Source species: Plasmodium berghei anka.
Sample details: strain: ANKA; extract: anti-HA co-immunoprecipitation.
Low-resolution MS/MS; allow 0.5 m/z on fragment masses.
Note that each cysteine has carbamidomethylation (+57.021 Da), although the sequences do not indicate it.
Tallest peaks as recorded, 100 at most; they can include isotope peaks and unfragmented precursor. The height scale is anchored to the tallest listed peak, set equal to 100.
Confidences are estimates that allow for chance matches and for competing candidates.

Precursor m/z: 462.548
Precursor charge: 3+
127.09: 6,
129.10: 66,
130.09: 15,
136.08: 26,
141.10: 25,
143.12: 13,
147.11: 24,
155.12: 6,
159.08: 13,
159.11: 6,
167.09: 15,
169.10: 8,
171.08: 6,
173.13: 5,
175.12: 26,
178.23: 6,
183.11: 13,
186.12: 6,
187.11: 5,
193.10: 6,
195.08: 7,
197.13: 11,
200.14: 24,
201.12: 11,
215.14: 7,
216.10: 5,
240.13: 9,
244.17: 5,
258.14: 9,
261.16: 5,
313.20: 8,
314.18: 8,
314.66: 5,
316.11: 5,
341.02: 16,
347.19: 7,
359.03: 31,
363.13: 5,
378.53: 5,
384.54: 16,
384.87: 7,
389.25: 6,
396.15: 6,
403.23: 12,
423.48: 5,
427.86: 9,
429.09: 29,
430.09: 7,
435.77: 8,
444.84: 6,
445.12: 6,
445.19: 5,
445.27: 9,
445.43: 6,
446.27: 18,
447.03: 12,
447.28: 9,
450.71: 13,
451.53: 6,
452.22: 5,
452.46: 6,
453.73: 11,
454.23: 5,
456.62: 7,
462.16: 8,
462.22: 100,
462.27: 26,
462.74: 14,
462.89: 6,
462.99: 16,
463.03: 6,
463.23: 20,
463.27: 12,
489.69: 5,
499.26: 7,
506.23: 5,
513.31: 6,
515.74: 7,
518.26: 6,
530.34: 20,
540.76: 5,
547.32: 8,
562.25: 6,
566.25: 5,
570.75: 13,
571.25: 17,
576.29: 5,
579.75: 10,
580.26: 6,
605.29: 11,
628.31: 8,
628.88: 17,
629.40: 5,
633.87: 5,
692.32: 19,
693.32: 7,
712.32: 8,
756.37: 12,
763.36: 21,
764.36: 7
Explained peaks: y1 (175.12), b4 (454.23)
Top candidate: NTT[Phospho]GIN[Deamidated]N[Deamidated]VLTTR - 0.55; or NT[Phospho]TGIN[Deamidated]N[Deamidated]VLTTR - 0.25; or another sequence or form - 0.20
The peaks do not settle the modification site.